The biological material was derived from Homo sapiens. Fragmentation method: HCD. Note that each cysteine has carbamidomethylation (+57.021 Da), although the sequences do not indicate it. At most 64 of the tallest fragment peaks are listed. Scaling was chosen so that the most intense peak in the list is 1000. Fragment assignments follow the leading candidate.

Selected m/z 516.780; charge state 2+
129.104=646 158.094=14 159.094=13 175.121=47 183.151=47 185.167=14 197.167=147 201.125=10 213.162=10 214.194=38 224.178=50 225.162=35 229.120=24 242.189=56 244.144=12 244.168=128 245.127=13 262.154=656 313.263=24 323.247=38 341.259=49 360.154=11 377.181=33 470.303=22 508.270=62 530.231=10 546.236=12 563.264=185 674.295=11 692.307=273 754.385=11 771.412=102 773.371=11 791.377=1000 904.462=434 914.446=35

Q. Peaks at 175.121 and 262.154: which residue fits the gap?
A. The distance between the peaks is 87.033, which fits the residue mass of serine (S), 87.032.

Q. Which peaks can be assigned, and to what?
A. y1 at 175.121, y2 at 262.154, y3 at 377.181, y4 at 563.264, y5 at 692.307, y6 at 791.377, y7 at 904.462, b2 at 242.189, b3 at 341.259, b4 at 470.303, b6 at 771.412, y1-17 at 158.094, y2-18 at 244.144, y2-17 at 245.127, y3-17 at 360.154, y4-17 at 546.236, y5-18 at 674.295, y6-18 at 773.371, b2-18 at 224.178, b2-17 at 225.162, b3-18 at 323.247, b6-17 at 754.385, a2 at 214.194, a3 at 313.263, precursor-17^2+ at 508.270, internal-IV-28 at 185.167, internal-VE-28 at 201.125, internal-IV at 213.162, internal-VE at 229.120, internal-VEWD at 530.231, imm W at 159.094

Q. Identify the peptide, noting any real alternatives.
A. KIVEWDSR (secure, 99%)

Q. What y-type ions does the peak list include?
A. y1, y2, y3, y4, y5, y6 and y7.

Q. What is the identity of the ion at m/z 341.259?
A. m/z 341.259, ion b3, the first 3 residues (KIV), charge 1+.

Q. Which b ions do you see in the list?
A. b2, b3, b4 and b6.

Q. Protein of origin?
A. CD48 antigen (CD48, P09326), residues 65 to 72.